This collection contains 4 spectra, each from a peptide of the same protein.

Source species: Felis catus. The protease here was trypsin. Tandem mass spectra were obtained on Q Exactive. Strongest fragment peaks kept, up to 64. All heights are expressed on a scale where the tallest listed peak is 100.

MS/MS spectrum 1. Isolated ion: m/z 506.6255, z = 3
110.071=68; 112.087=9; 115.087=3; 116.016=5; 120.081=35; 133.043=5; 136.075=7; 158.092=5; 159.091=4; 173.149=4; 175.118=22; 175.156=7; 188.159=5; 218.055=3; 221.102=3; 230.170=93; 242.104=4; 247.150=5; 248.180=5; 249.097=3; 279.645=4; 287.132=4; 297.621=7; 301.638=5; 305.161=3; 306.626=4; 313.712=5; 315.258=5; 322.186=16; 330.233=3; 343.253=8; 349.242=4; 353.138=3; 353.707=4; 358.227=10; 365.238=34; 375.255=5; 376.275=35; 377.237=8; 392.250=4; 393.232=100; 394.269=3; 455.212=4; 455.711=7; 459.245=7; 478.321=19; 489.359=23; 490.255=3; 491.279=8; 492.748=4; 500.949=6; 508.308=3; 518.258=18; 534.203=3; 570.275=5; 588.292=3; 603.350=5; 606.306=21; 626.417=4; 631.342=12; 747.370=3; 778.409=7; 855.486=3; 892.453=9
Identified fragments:
m/z 376.275: y1
m/z 489.359: y2
m/z 626.417: y3
m/z 313.712: y3^2
m/z 358.227: b1
m/z 518.258: b2
m/z 631.342: b3
m/z 778.409: b4
m/z 892.453: b5
m/z 330.233: a1
m/z 603.350: a3
m/z 500.949: parent-NH3^3
m/z 110.071: imm H
m/z 120.081: imm F
m/z 133.043: imm C(cam)
m/z 230.170: cleaved tag
Candidates:
  [TMT6plex]-QC[Carbamidomethyl]IFNHLK[TMT6plex], confident, 99%

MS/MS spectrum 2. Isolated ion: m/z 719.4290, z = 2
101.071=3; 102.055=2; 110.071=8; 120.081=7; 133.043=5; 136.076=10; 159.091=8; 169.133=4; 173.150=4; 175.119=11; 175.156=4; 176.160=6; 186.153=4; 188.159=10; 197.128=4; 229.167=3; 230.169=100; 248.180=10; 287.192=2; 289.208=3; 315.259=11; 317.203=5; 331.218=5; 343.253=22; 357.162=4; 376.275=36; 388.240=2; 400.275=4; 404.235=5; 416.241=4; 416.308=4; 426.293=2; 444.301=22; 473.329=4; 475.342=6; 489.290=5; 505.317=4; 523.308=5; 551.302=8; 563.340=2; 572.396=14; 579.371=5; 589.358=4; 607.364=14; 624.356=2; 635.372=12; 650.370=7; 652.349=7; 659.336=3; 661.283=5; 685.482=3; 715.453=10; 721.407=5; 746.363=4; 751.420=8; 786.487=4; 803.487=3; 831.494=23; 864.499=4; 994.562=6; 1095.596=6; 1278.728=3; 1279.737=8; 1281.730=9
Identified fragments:
m/z 376.275: y1
m/z 475.342: y2
m/z 635.372: y3
m/z 831.494: y5
m/z 994.562: y6
m/z 1095.596: y7
m/z 343.253: b1
m/z 444.301: b2
m/z 607.364: b3
m/z 803.487: b5
m/z 426.293: b2-H2O
m/z 589.358: b3-H2O
m/z 315.259: a1
m/z 416.308: a2
m/z 579.371: a3
m/z 133.043: imm C(cam)
m/z 136.076: imm Y
m/z 230.169: cleaved tag
Candidates:
  [TMT6plex]-LTYPVC[Carbamidomethyl]VK[TMT6plex], confident, 99%

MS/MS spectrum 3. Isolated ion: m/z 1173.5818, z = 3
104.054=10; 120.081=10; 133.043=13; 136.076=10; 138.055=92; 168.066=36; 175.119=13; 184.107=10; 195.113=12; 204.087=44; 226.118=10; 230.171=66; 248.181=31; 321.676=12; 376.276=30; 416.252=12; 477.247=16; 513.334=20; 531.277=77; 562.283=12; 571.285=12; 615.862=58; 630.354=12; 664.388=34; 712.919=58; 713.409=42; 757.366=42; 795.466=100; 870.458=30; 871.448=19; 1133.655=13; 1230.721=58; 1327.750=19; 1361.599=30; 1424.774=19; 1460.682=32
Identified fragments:
m/z 376.276: y1
m/z 513.334: y2
m/z 795.466: y5
m/z 1133.655: y8
m/z 1230.721: y9
m/z 615.862: y9^2
m/z 1327.750: y10
m/z 664.388: y10^2
m/z 712.919: y11^2
m/z 416.252: b1
m/z 531.277: b2
m/z 757.366: b4
m/z 870.458: b5
m/z 1361.599: b9
m/z 1460.682: b10
m/z 195.113: internal-PP
m/z 226.118: internal-PQ
m/z 104.054: imm M
m/z 133.043: imm C(cam)
m/z 230.171: cleaved tag
Candidates:
  [TMT6plex]-WDPELTC[Carbamidomethyl]TEVQMQSC[Carbamidomethyl]PPPPQIPNAHK[TMT6plex], confident, 99%

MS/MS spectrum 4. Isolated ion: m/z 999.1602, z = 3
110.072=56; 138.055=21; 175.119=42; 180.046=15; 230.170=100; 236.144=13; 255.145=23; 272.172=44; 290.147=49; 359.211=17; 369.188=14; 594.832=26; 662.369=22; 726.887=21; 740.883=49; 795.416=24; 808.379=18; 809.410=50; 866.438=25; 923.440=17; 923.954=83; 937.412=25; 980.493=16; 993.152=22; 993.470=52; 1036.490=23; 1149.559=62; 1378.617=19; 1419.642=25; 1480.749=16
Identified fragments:
m/z 175.119: y1
m/z 272.172: y2
m/z 808.379: y6
m/z 937.412: y7
m/z 1036.490: y8
m/z 1149.559: y9
m/z 1378.617: y11
m/z 359.211: b1
m/z 594.832: b6^2
m/z 1480.749: b8
m/z 740.883: b8^2
m/z 809.410: b9^2
m/z 866.438: b10^2
m/z 923.954: b11^2
m/z 980.493: b12^2
m/z 255.145: y2-NH3
m/z 369.188: y3-NH3
m/z 993.152: parent-H2O^3
m/z 993.470: parent-NH3^3
m/z 110.072: imm H
m/z 230.170: cleaved tag
Candidates:
  [TMT6plex]-ETQK[TMT6plex]ENYEHNDLVEYVC[Carbamidomethyl]NPR, confident, 99%

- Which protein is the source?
  Sushi domain-containing protein (CFH, A0ABI7ZF47).

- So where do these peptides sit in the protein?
  QCIFNHLK (388-395), ETQKENYEHNDLVEYVCNPR (642-661), WDPELTCTEVQMQSCPPPPQIPNAHK (796-821), LTYPVCVK (1171-1178).

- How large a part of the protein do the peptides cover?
  covered=62; length=1181 residues; coverage=5%